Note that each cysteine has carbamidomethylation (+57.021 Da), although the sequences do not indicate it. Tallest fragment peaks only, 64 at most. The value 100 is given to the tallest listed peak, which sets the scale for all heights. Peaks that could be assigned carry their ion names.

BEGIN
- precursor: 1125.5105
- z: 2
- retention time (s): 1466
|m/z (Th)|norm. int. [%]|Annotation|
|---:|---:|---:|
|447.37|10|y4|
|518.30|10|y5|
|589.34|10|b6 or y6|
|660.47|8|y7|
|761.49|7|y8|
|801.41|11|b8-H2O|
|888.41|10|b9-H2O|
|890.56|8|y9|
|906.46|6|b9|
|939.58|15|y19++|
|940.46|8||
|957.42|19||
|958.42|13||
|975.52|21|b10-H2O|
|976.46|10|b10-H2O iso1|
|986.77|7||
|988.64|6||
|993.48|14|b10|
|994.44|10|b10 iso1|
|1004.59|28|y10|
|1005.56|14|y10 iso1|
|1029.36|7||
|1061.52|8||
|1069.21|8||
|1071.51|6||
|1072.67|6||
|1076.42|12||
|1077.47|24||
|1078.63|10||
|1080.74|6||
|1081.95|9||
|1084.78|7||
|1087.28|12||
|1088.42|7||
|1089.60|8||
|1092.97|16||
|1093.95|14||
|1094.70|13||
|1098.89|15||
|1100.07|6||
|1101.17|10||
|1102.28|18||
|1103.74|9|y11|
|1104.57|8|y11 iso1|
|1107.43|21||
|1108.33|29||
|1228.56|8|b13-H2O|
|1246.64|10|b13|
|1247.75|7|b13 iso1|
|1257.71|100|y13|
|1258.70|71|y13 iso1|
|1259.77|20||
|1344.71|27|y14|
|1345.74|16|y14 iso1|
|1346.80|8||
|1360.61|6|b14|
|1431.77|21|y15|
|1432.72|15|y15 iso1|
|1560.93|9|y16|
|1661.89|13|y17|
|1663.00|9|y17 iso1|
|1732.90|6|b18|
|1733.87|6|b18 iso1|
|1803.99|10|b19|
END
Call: ASVDSETESSPGVNETAAASGQR 0.99
Formula: C88H144N28O41
Theoretical neutral mass: 2249.0044 Da
Explained intensity: 61%
Bond coverage: 13 of 22
Source protein: mRNA cap guanine-N(7) methyltransferase (Rnmt, Q5U2U7)
Position in protein: 7-29
Species: Rattus norvegicus
Neutral mass: 2249.006 Da

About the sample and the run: The analysed material came from Rattus norvegicus. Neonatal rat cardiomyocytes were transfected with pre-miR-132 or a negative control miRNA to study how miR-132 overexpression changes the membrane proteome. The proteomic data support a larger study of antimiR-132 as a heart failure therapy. The sample: material: neonatal rat cardiomyocytes, membrane protein fraction. Digest: trypsin. The spectra were recorded on Orbitrap Fusion Lumos. Fragment m/z values are accurate only to about 0.5.